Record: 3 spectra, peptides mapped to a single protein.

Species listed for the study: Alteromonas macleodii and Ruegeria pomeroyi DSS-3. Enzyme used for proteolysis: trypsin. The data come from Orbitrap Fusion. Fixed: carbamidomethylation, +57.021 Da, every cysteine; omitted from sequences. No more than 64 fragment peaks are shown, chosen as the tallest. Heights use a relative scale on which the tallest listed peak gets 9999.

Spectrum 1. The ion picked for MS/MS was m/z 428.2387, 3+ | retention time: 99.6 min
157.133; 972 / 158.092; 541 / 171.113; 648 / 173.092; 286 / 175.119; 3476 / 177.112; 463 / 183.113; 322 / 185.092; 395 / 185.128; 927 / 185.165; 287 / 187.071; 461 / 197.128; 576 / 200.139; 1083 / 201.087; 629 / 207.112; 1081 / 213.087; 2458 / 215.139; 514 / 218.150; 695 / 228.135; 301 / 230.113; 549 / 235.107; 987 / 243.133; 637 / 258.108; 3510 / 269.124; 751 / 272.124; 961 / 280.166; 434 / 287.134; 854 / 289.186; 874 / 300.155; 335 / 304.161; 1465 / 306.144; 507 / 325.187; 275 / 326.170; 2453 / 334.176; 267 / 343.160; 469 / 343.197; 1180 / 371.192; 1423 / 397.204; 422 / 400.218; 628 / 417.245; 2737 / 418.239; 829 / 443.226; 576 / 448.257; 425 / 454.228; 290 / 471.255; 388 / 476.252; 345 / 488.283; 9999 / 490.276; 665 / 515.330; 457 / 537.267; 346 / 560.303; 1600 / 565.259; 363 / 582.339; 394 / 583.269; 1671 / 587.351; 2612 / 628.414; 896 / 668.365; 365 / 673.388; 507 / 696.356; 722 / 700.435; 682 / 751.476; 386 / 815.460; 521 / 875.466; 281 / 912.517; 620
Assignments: 175.119: y1, 304.161: y2, 417.245: y3, 488.283: y4, 587.351: y5, 700.435: y6, 815.460: y7, 912.517: y8, 258.108: b3, 371.192: b4, 583.269: b6, 696.356: b7, 158.092: y1-NH3, 287.134: y2-NH3, 400.218: y3-NH3, 471.255: y4-NH3, 565.259: b6-H2O, 230.113: a3, 343.197: a4, 668.365: a7, 157.133: int AL-CO, 185.092: int PD-CO, 185.128: int AL, 187.071: int GE, 213.087: int PD, 215.139: int EI-CO, 243.133: int EI, 300.155: int GEI, 326.170: int IPD
Shortlist: {"AGEIPDLVALER": 0.99}
Likely also present: GLYAAMLAAEAAK, charge 3, m/z 427.23; its peaks: 171.113: b2, 218.150: y2, 289.186: y3, 334.176: b3, 476.252: b5, 560.303: y6, 673.388: y7, 875.466: y9

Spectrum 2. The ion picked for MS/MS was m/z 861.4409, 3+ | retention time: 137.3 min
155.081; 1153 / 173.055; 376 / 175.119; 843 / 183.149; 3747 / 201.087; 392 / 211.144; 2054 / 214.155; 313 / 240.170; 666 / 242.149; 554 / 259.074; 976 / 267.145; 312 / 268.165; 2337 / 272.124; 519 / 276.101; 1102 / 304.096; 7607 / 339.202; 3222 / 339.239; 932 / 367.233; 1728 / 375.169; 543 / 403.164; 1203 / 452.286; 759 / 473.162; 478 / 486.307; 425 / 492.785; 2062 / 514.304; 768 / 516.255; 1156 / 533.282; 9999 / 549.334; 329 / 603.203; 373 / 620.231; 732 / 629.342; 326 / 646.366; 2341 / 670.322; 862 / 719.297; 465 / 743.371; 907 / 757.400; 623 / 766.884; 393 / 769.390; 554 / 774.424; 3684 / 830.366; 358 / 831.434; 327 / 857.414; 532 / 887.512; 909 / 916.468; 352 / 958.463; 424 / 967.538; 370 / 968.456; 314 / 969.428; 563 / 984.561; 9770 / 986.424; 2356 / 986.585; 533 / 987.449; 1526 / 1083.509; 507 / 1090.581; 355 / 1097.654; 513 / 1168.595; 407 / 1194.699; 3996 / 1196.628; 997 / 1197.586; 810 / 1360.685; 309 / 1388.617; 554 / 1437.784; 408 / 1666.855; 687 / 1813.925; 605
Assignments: 175.119: y1, 533.282: y4, 267.145: y4^2+, 646.366: y5, 774.424: y6, 887.512: y7, 984.561: y8, 492.785: y8^2+, 1097.654: y9, 1194.699: y10, 1437.784: y12, 1666.855: y15, 1813.925: y16, 1090.581: y20^2+, 173.055: b2, 304.096: b3, 403.164: b4, 670.322: b7, 769.390: b8, 1388.617: b14, 516.255: y4-NH3, 629.342: y5-NH3, 757.400: y6-NH3, 967.538: y8-NH3, 1196.628: y22-H2O^2+, 276.101: a3, 375.169: a4, 155.081: int PG, 183.149: int PL-CO, 211.144: int PL, 214.155: int IQ-CO, 242.149: int IQ, 268.165: int PGI, 339.202: int PIQ, 367.233: int VPGI, 452.286: int LPIQ, 514.304: int PGIVF
Shortlist: {"DGMVPGIVFGGDNEPLPIQIPFNR": 0.99}

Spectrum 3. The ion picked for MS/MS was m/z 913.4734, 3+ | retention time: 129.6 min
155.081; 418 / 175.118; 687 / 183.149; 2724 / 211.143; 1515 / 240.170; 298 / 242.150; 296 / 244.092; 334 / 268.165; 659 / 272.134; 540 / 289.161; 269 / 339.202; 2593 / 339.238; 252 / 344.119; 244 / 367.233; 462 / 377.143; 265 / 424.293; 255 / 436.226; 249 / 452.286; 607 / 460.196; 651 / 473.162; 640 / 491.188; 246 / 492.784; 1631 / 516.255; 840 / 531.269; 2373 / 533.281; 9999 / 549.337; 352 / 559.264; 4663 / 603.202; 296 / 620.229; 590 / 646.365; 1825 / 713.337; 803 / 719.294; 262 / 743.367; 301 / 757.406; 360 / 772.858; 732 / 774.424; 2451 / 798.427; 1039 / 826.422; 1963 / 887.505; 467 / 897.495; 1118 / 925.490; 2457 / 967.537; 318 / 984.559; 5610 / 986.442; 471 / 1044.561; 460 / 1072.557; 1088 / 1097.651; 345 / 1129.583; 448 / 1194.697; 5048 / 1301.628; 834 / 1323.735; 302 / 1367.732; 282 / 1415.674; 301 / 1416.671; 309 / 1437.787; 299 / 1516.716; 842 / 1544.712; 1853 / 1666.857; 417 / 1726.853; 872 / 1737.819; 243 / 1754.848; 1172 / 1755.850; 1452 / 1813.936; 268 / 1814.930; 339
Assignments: 175.118: y1, 289.161: y2, 436.226: y3, 533.281: y4, 646.365: y5, 774.424: y6, 887.505: y7, 984.559: y8, 492.784: y8^2+, 1097.651: y9, 1194.697: y10, 1323.735: y11, 1437.787: y12, 1666.857: y15, 272.134: b2, 460.196: b4, 559.264: b5, 713.337: b7, 826.422: b8, 925.490: b9, 1072.557: b10, 1129.583: b11, 1301.628: b13, 1415.674: b14, 1544.712: b15, 772.858: b15^2+, 1754.848: b17, 516.255: y4-NH3, 967.537: y8-NH3, 1737.819: b17-NH3, 531.269: a5, 798.427: a8, 897.495: a9, 1044.561: a10, 1516.716: a15, 1726.853: a17, 155.081: int PG, 183.149: int PL-CO, 211.143: int PL, 242.150: int IQ, 244.092: int NE, 268.165: int PGI, 339.202: int PIQ, 344.119: int GGDN, 367.233: int VPGI, 377.143: int FGGD, 452.286: int LPIQ, 549.337: int PLPIQ, 1416.671: b14 iso1, 1755.850: b17 iso1
Shortlist: {"RDGMVPGIVFGGDNEPLPIQIPFNR": 0.99}

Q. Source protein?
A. Large ribosomal subunit protein bL25 (rplY, Q5LV90, Ruegeria pomeroyi).

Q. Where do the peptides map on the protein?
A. AGEIPDLVALER (2-13), RDGMVPGIVFGGDNEPLPIQIPFNR (26-50), DGMVPGIVFGGDNEPLPIQIPFNR (27-50).

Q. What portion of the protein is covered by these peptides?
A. They cover 18% of the protein, 37 of its 207 residues.